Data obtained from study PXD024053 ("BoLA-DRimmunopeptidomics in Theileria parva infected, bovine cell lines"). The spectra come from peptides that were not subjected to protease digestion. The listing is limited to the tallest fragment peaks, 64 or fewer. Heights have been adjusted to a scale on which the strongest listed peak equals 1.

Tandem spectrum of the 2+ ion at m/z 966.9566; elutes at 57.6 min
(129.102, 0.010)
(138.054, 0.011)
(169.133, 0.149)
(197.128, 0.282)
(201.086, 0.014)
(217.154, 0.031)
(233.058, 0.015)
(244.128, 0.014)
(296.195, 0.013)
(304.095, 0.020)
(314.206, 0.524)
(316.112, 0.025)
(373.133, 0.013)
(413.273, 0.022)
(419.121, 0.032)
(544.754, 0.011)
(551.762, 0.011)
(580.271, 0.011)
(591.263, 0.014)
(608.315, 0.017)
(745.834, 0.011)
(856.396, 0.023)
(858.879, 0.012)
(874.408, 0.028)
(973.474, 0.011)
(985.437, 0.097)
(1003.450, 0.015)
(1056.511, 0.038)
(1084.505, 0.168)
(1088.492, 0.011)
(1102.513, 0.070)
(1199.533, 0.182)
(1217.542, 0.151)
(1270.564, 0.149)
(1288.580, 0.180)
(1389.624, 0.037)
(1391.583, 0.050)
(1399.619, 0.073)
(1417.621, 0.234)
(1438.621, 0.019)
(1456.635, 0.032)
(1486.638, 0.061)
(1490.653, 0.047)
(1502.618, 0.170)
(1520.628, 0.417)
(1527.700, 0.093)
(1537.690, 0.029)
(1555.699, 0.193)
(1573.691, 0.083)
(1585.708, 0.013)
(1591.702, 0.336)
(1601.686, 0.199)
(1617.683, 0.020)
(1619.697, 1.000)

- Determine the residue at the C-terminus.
  Valine, symbol V.

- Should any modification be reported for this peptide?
  Yep: oxidation on M8.

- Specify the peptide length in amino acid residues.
  Peptide length = 18 residues.

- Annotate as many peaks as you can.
  217.154 y2, 314.206 y3, 413.273 y4, 874.408 b8, 1003.450 b9, 1102.513 b10, 551.762 b10^2+, 1217.542 b11, 1288.580 b12, 1417.621 b13, 1520.628 b14, 1619.697 b15, 858.879 b16^2+, 296.195 y3-18, 608.315 b6-18, 856.396 b8-18, 985.437 b9-18, 1084.505 b10-18, 1199.533 b11-18, 1270.564 b12-18, 1399.619 b13-18, 1456.635 b14-64, 1502.618 b14-18, 1555.699 b15-64, 1601.686 b15-18, 1389.624 a13, 1591.702 a15, 169.133 int VP-28, 197.128 int VP, 201.086 int AE, 233.058 int EC, 304.095 int AEC, 316.112 int DAE, 419.121 int DAEC

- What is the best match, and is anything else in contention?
  EPGSRVTM[Oxidation]EVDAECVPVV (confidence 98%)

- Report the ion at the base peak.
  For m/z 1619.697, the assignment is b15: the first 15 residues (EPGSRVTMEVDAECV), charge 1+.

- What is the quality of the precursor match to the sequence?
  Expected m/z 966.9557; deviation +0.9 ppm.